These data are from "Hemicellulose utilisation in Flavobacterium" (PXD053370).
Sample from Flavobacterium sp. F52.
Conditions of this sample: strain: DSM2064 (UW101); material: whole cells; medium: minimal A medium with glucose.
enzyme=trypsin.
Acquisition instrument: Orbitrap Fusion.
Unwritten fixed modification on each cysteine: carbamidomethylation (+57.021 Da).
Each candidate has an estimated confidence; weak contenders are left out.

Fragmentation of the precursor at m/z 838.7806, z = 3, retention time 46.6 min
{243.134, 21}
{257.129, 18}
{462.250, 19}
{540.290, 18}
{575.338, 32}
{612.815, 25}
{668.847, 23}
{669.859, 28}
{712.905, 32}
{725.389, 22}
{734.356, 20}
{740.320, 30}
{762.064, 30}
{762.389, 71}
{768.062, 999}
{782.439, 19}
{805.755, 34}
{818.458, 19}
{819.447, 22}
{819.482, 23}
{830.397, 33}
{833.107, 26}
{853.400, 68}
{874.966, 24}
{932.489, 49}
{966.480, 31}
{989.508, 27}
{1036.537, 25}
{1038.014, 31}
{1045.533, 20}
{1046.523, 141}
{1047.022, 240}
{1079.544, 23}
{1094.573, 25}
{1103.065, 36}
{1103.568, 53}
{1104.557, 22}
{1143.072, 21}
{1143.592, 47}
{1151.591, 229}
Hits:
1) VIPINDNGELIIEEFDKLLSDK - 0.99
Mods: none
Formula: C113H184N26O38
Backbone bonds with an ion: 12 of 21
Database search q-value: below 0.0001
Fragment annotation: 462.250 [y4], 575.338 [y5], 668.847 [y11++], 725.389 [y12++], 768.062 [y20+++], 805.755 [y21+++], 818.458 [y7], 833.107 [prec-NH3+++], 874.966 [y15++], 989.508 [y17++], 1038.014 [y18-NH3++], 1046.523 [y18++], 1047.022 [y18++ iso1], 1094.573 [y9], 1103.065 [y19++], 1103.568 [y19++ iso1], 1143.072 [y20-NH3++], 1151.591 [y20++]